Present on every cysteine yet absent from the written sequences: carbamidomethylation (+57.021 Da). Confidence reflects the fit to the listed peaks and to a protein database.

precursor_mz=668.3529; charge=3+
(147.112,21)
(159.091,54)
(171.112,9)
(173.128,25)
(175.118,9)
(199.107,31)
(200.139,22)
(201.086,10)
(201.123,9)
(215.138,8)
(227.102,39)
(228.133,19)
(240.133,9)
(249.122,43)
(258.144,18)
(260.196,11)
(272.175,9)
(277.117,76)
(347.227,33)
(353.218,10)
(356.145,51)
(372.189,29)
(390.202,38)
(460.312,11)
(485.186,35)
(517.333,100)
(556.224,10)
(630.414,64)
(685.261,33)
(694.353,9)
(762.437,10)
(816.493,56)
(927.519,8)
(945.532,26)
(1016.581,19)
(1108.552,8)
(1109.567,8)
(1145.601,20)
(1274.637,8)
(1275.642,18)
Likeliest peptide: EFIIPEEEAEWLGLSIK
Posterior probability: 0.99
PTMs: none; Chemical formula: C94H143N19O29; Bond coverage: 12 of 16; Source protein: Large ribosomal subunit protein bL28m (MEDL_50776, A0A8S3TXT4); Precursor neutral mass: 2002.037 Da; Residues the ladder does not order: E1-F2, I4-E7
Annotated peaks: 517.333 -> y(5), 277.117 -> b(2), 630.414 -> y(6), 816.493 -> y(7), 159.091 -> Imm-W, 356.145 -> PEE internal, 249.122 -> a(2), 227.102 -> PE internal, 390.202 -> b(3), 485.186 -> PEEE internal, 685.261 -> PEEEAE internal, 347.227 -> y(3), 199.107 -> PE-CO internal, 372.189 -> b(3)-H2O, 945.532 -> y(8), 173.128 -> LS-CO internal, 147.112 -> y(1), 1145.601 -> y(10), 1016.581 -> y(9), 258.144 -> GLS internal, 460.312 -> y(4), 260.196 -> y(2), 556.224 -> PEEEA internal, 201.086 -> EA internal, 171.112 -> LG internal, 240.133 -> GLS-H2O internal, 201.123 -> LS internal, 927.519 -> y(8)-H2O

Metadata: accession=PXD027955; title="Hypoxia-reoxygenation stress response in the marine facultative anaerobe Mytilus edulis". This sample is of Mytilus edulis origin. Enzymatic digestion was performed using trypsin. Mass spectrometer: Q Exactive.